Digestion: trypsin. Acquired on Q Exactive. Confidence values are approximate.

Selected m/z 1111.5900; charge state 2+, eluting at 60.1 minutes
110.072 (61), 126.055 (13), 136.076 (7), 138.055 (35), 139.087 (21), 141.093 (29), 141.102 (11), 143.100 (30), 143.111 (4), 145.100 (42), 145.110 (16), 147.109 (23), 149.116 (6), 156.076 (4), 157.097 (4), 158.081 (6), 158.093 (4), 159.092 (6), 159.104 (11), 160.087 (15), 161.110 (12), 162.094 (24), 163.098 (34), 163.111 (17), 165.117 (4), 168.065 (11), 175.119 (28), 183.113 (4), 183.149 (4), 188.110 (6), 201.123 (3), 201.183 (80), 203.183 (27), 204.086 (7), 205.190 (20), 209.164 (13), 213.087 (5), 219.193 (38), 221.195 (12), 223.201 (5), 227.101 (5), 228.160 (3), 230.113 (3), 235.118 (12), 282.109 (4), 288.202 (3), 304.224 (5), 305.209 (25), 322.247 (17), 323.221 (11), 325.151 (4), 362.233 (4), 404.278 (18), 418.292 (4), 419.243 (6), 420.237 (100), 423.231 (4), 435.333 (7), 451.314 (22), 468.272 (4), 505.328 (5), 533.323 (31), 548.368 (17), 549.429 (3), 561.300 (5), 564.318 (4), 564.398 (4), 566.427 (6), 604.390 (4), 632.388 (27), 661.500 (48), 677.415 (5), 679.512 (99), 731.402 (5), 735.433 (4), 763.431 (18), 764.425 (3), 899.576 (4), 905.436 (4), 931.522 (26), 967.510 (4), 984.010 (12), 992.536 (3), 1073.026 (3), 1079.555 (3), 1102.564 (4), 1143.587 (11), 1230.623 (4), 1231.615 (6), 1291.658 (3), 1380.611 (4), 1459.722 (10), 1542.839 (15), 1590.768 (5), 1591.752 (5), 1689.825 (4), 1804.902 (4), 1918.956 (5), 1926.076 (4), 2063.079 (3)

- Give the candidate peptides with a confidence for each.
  {"[+304.2054]-DIVMTQSPDSLAVSLGER": "99%"}

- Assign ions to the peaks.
  158.09 y1-NH3 | 175.12 y1 | 305.21 cleaved tag | 420.24 b1 | 505.33 a2 | 533.32 b2 | 561.30 y5 | 604.39 a3 | 632.39 b3 | 731.40 y7 | 735.43 a4 | 763.43 b4 | 931.52 y9 | 992.54 b6 | 1079.56 b7 | 1102.56 precursor-H2O^2 | 1143.59 y11 | 1230.62 y12 | 1291.66 b9 | 1459.72 y14 | 1590.77 y15 | 1689.83 y16

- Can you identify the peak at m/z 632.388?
  Ion: b3. m/z: 632.388. Corresponds to the first 3 residues (DIV), charge 1+.